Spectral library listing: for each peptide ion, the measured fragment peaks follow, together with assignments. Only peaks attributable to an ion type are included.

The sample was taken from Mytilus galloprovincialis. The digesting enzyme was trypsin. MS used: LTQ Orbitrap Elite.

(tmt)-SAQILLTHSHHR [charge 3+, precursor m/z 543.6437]
110.07 29.5% [immonium H]
175.12 17.2% [y1]
225.10 5.4% [internal-HS]
230.17 8.9% [intact tag]
295.15 7.9% [y2-17]
312.18 8.5% [y2]
317.20 9.0% [b1]
344.15 4.9% [internal-HSH-18]
360.25 3.0% [a2]
362.16 3.6% [internal-HSH]
388.24 22.8% [b2]
432.21 7.0% [y3-17]
449.24 9.4% [y3]
488.30 6.8% [a3]
516.30 100.0% [b3]
519.24 5.5% [y4-17]
536.27 25.2% [y4]
601.39 9.5% [a4]
629.38 42.5% [b4]
656.30 3.7% [y5-17]
673.33 16.7% [y5]
742.46 16.2% [b5]
757.35 4.1% [y6-17]
774.37 26.0% [y6]
855.55 7.5% [b6]
869.44 3.9% [y7-18]
887.46 9.0% [y7]
956.60 6.3% [b7]
Probability: 0.99

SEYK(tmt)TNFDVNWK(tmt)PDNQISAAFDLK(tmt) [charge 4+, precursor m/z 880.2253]
120.08 24.9% [immonium F]
136.08 11.7% [immonium Y]
159.09 12.3% [immonium W]
189.09 13.7% [a2]
217.08 9.0% [b2]
230.17 100.0% [intact tag]
327.13 8.2% [internal-PDN]
376.28 38.8% [y1]
455.19 13.1% [internal-PDNQ]
489.36 47.2% [y2]
604.39 37.2% [y3]
655.31 4.8% [internal-PDNQIS]
658.39 6.7% [internal-NWK(tmt)]
709.41 4.6% [a4]
737.41 16.9% [b4]
751.46 28.1% [y4]
822.50 20.6% [y5]
838.45 5.8% [b5]
893.53 12.0% [y6]
952.49 6.9% [b6]
980.57 29.8% [y7]
1214.58 18.1% [b8]
1427.69 6.1% [b10]
1971.03 15.0% [b12]
Probability: 0.99